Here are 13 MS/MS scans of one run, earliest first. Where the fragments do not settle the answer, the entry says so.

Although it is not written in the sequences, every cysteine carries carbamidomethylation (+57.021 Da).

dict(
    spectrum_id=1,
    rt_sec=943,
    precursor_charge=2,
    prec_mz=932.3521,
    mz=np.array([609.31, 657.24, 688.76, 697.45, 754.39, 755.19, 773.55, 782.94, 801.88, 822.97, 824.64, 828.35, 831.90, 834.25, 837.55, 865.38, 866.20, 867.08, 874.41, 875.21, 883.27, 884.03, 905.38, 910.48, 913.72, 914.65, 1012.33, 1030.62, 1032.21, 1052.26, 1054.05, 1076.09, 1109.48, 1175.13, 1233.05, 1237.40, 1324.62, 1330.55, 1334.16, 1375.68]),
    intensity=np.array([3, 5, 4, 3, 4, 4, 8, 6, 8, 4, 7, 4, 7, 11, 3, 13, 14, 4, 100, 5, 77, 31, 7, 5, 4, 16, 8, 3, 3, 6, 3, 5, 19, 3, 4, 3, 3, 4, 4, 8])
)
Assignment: SGGGGGS(ph)SGAGGGPSCGTSSSR
Confidence: 0.55
Close rivals: SGGGGGSS(ph)GAGGGPSCGTSSSR - 0.20; S(ph)GGGGGSSGAGGGPSCGTSSSR - 0.15
The fragments leave the site open.
Matched peaks, taking the likeliest candidate: b8-H2O at 609.31, b10-H3PO4 at 657.24, y16-H3PO4++ at 697.45, y7 at 754.39, y19-H3PO4++ at 782.94, b13-H3PO4 at 828.35, y19++ at 831.90, parent-H3PO4++ at 883.27, b15-H3PO4 at 1012.33, y12 at 1109.48, y14 at 1237.40, y15 at 1324.62, b18-H3PO4 at 1330.55

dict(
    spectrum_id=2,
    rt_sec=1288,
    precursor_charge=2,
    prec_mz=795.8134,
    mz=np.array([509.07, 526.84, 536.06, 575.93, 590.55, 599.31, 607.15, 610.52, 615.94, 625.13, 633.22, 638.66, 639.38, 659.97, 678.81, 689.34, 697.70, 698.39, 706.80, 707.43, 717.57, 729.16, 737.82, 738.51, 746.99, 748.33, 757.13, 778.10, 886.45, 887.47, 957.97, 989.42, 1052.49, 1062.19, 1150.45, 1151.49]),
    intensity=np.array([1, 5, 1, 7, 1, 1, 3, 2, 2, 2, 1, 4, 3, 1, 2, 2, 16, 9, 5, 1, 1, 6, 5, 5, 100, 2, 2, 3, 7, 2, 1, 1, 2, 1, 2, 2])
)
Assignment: SEGS(ph)PS(ph)PRQESAAK
Confidence: 0.80
Close rivals: S(ph)EGSPS(ph)PRQESAAK - 0.10
The fragments leave the site open.
Matched peaks, taking the likeliest candidate: y10-H3PO4++ at 526.84, y10++ at 575.93, b6-H3PO4 at 607.15, parent-H3PO4++ at 746.99, y8 at 886.45, y8 13C at 887.47, y10-H3PO4 at 1052.49

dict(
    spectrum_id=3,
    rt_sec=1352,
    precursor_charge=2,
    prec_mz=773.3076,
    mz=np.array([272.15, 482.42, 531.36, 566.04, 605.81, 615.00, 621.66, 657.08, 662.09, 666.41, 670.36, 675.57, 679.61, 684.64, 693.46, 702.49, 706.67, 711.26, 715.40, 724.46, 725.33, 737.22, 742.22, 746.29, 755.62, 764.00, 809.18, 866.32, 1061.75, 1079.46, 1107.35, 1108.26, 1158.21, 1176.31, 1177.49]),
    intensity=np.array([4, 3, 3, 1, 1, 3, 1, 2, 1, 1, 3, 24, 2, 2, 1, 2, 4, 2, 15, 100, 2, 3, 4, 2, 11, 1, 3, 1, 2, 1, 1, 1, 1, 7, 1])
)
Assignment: TSES(ph)PARGPSGS(ph)PR
Confidence: 0.90
Explained intensity: 59%
Bonds covered: 4 of 13
Matched peaks: y2 at 272.15, y10++ at 531.36, y12-H2O++ at 670.36, b7-H3PO4 at 711.26, parent-H3PO4++ at 724.46, y7 at 737.22, b7 at 809.18, b11 at 1107.35, b11 13C at 1108.26, b12-H3PO4 at 1176.31, b12-H3PO4 13C at 1177.49

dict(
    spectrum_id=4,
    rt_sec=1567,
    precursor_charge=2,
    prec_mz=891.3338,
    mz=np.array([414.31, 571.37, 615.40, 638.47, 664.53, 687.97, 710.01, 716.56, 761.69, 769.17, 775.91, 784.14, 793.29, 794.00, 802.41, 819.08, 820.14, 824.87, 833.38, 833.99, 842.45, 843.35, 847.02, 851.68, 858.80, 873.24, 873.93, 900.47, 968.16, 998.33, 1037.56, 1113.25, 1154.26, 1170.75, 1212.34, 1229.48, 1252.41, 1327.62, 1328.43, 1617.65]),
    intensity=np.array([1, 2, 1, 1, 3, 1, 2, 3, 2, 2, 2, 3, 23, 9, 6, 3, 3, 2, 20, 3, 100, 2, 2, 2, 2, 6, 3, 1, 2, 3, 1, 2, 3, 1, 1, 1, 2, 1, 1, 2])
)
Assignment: GS(ph)ETDVDS(ph)DGGAVREK
Confidence: 0.60
Close rivals: GSET(ph)DVDS(ph)DGGAVREK - 0.30
The fragments leave the site open.
Matched peaks, taking the likeliest candidate: y12++ at 664.53, y7 at 716.56, b15-H3PO4++ at 769.17, b7 at 784.14, parent-H3PO4++ at 842.45, y9-H3PO4 at 900.47, b9-H3PO4 at 968.16, y9 at 998.33, y10 at 1113.25, y12-H3PO4 at 1229.48, b13-H3PO4 at 1252.41

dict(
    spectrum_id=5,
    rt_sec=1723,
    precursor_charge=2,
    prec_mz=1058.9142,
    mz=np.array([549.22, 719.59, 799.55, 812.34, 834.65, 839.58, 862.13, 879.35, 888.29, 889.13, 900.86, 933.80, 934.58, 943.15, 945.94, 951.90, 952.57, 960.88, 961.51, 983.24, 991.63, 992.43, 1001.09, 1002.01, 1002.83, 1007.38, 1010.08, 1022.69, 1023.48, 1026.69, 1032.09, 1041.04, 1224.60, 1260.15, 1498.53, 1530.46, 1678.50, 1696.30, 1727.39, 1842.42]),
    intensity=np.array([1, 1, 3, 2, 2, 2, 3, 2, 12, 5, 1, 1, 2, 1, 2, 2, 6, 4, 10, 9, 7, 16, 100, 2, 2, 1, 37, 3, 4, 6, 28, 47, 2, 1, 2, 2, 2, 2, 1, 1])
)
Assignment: ELVS(ph)SSSSGSDS(ph)DSEVEKK
Confidence: 0.10
Close rivals: ELVS(ph)SSSSGS(ph)DSDSEVEKK - 0.10; ELVSS(ph)SSSGSDS(ph)DSEVEKK - 0.05; ELVSSS(ph)SSGSDS(ph)DSEVEKK - 0.05; something unlisted - 0.70
The fragments leave the site open.
Matched peaks, taking the likeliest candidate: y16-H3PO4++ at 839.58, y16-H2O++ at 879.35, y16++ at 888.29, b10-H2O or y8-H2O at 983.24, y8 or b10 at 1001.09, parent-H3PO4++ at 1010.08, b17 at 1842.42

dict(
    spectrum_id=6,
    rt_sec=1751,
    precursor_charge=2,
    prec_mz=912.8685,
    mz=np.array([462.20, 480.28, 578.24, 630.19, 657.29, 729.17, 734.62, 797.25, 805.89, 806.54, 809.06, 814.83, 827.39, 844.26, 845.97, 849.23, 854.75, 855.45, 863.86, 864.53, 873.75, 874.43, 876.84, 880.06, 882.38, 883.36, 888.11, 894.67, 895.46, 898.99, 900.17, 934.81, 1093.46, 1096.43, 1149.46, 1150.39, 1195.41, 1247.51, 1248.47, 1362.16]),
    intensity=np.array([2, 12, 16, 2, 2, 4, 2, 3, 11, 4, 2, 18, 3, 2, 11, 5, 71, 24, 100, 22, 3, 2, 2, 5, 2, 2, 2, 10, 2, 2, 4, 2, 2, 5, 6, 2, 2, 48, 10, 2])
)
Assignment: HS(ph)ASDPGPAPVVNSS(ph)SR
Confidence: 0.30
Close rivals: HS(ph)ASDPGPAPVVNSSS(ph)R - 0.30; HS(ph)ASDPGPAPVVNS(ph)SSR - 0.25; HSAS(ph)DPGPAPVVNSS(ph)SR - 0.05
The fragments leave the site open.
Matched peaks, taking the likeliest candidate: b5-H3PO4 at 480.28, b5 at 578.24, y5 at 630.19, b6-H2O at 657.29, y6 at 729.17, y8-H3PO4 at 827.39, parent-H3PO4++ at 863.86, b9 at 900.17, y10 at 1093.46, b11 at 1096.43, y12-H3PO4 at 1149.46, b12 at 1195.41, y12 at 1247.51, y12 13C at 1248.47

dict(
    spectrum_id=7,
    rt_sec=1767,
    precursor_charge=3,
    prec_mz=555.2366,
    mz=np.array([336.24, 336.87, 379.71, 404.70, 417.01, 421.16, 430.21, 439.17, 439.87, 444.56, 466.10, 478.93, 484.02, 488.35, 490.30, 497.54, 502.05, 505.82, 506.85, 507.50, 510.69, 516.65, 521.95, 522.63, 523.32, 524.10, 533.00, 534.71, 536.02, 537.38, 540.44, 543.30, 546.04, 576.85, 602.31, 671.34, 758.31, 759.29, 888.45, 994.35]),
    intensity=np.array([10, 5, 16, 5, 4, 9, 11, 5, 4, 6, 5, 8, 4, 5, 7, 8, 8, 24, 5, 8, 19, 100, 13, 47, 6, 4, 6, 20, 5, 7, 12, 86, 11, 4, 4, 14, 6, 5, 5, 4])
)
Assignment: KS(ph)STGS(ph)PTSPINAEK
Confidence: 0.35
Close rivals: KSS(ph)TGS(ph)PTSPINAEK - 0.25; KS(ph)S(ph)TGSPTSPINAEK - 0.15; KSST(ph)GS(ph)PTSPINAEK - 0.10; something unlisted - 0.15
The fragments leave the site open.
Matched peaks, taking the likeliest candidate: y6++ at 336.24, y7++ at 379.71, b8-H3PO4++ at 404.70, y8-H2O++ at 421.16, y8++ at 430.21, b4-H2O at 466.10, y9++ at 478.93, b4 at 484.02, b9++ at 497.54, parent-H3PO4+++ at 522.63, b10++ at 546.04, b11++ at 602.31, y6 at 671.34, y7 at 758.31

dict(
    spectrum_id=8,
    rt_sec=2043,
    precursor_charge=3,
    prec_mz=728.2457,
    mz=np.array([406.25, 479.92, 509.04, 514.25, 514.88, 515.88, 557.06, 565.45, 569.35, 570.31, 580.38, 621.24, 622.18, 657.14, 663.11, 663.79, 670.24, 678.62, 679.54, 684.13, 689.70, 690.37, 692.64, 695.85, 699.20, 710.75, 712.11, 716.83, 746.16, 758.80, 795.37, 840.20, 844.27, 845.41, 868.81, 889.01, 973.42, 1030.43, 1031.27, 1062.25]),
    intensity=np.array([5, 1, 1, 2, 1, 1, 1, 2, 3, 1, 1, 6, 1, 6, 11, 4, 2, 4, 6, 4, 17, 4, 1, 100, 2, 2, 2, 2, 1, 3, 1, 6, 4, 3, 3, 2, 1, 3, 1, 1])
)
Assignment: CEERS(ph)PS(ph)FGEDCYGSSR
Confidence: 0.90
Explained intensity: 63%
Bonds covered: 4 of 16
Matched peaks: y4 at 406.25, y5 at 569.35, b10-H3PO4++ at 621.24, y11-H2O++ at 663.79, b11-H3PO4++ at 678.62, parent-H3PO4+++ at 695.85, b12-H3PO4++ at 758.80, b13-H3PO4++ at 840.20, y7 at 844.27, b14-H3PO4++ at 868.81, y9 at 1030.43, y9 13C at 1031.27

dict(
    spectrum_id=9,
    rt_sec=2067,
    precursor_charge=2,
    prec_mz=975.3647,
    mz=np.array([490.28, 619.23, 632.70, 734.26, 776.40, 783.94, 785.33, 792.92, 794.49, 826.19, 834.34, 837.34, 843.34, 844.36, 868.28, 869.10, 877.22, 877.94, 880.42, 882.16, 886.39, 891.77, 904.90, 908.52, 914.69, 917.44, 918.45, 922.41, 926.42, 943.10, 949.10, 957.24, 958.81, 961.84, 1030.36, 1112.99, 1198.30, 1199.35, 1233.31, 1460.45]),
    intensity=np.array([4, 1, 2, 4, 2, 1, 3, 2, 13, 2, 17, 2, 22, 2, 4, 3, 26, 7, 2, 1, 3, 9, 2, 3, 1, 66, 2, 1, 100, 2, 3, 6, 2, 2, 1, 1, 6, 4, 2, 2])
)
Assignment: S(ph)PTEEKPAS(ph)EDEWER
Confidence: 0.98
Explained intensity: 50%
Bonds covered: 4 of 14
Matched peaks: y3 at 490.28, y4 at 619.23, y13-H3PO4++ at 794.49, y13-H2O++ at 834.34, y13++ at 843.34, y14++ at 891.77, parent-H3PO4++ at 926.42, b11-H3PO4 at 1233.31, b12 at 1460.45

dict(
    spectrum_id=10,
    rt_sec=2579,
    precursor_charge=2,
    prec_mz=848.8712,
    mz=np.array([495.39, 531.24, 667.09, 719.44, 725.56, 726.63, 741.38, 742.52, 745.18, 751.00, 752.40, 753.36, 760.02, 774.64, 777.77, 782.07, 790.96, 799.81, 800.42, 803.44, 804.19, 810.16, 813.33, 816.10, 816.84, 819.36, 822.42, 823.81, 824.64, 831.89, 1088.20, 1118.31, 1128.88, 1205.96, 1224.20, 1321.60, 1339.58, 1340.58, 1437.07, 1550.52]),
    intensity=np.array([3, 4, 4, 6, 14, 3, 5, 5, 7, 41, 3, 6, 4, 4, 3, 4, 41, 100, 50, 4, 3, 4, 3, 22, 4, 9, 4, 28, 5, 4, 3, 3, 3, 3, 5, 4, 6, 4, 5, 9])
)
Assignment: FLNRSS(ph)QES(ph)LDIK
Confidence: 0.40
Close rivals: FLNRS(ph)SQES(ph)LDIK - 0.35; FLNRS(ph)S(ph)QESLDIK - 0.10
The fragments leave the site open.
Matched peaks, taking the likeliest candidate: b4 at 531.24, parent-H3PO4++ at 799.81, b11-H3PO4 at 1339.58, b11-H3PO4 13C at 1340.58, b12 at 1550.52

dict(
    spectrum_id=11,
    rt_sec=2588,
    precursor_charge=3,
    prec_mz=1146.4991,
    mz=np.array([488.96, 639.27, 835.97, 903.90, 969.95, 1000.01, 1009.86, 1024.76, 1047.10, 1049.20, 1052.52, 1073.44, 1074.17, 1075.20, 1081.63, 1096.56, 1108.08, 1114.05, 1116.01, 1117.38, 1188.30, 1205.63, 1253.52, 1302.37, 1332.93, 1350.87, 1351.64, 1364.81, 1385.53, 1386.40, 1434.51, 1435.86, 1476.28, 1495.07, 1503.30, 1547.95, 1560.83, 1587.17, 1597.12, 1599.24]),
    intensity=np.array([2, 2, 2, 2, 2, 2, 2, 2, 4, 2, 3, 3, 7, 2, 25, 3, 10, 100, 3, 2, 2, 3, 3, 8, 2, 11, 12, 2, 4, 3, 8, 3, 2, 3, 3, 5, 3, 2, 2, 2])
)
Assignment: ALQASVS(ph)PPPPS(ph)PNQSYEGSSGYNFRPTDAR
Confidence: 0.85
Close rivals: something unlisted - 0.15
Explained intensity: 60%
Bonds covered: 5 of 30
Matched peaks: y8++ at 488.96, b7-H3PO4 at 639.27, y16++ at 903.90, y19++ at 1073.44, y20-H3PO4++ at 1108.08, parent-H3PO4+++ at 1114.05, y23-H3PO4++ at 1253.52, y24-H3PO4++ or y23++ at 1302.37, y24++ at 1350.87, y25-H3PO4++ at 1385.53, y25++ at 1434.51, b29-H3PO4++ at 1547.95

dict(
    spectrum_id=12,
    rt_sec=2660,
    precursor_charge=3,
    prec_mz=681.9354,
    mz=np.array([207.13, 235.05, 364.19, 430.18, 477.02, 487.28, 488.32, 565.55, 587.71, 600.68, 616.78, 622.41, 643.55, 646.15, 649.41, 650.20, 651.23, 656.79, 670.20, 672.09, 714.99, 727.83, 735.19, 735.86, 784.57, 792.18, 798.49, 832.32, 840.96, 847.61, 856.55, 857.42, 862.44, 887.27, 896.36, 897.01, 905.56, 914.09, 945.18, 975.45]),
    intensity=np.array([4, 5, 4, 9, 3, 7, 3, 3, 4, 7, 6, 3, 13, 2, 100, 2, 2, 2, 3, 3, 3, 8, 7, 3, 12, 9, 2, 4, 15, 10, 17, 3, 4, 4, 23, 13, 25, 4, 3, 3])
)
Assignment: SFEILRGS(ph)DGEDSAS(ph)GEK
Confidence: 0.40
Close rivals: SFEILRGS(ph)DGEDS(ph)ASGEK - 0.40; SFEILRGSDGEDS(ph)AS(ph)GEK - 0.10
The fragments leave the site open.
Matched peaks, taking the likeliest candidate: a2 at 207.13, b2 at 235.05, b3 at 364.19, y12-H3PO4++ at 600.68, parent-H3PO4+++ at 649.41, y13++ at 727.83, y14++ at 784.57, y15-H3PO4++ at 792.18, y15++ at 840.96, b15++ or y16-H3PO4++ at 856.55, y16-H2O++ at 896.36, y16++ at 905.56

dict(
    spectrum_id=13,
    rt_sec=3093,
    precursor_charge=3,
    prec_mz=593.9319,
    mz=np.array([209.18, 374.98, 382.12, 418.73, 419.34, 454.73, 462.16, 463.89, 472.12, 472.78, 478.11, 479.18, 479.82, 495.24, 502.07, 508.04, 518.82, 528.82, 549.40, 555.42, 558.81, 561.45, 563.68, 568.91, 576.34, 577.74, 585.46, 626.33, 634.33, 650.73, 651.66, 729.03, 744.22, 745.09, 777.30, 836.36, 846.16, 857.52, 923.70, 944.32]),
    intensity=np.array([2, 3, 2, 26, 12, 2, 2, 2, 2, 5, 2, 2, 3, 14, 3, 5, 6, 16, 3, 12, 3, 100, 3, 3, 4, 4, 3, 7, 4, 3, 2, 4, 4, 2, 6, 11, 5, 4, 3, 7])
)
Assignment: KPSS(ph)PS(ph)LSPLMGFGSK
Confidence: 0.60
Close rivals: KPS(ph)SPS(ph)LSPLMGFGSK - 0.15; KPS(ph)S(ph)PSLSPLMGFGSK - 0.10; KPSS(ph)PSLS(ph)PLMGFGSK - 0.05
The fragments leave the site open.
Matched peaks, taking the likeliest candidate: b2-NH3 at 209.18, b4-H3PO4 at 382.12, y8++ at 418.73, b9-H3PO4++ at 472.12, y5 at 495.24, y10++ at 518.82, b10-H3PO4++ at 528.82, parent-H3PO4+++ at 561.45, b10++ at 577.74, y6 at 626.33, y12++ at 650.73, y14-H3PO4++ at 729.03, b6 at 744.22, b6 13C at 745.09, y15-H3PO4++ at 777.30, y8 at 836.36, b8 at 944.32

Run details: The sample was obtained from Mus musculus. Experimental condition: run type: fraction series; material: testis; extract: phosphopeptides, SCX-IMAC enrichment; fraction: 5. Enzyme used for proteolysis: trypsin. The instrument in this experiment was LTQ Orbitrap; ions were fragmented by CID. The fragment scans are low resolution (about ±0.5 m/z).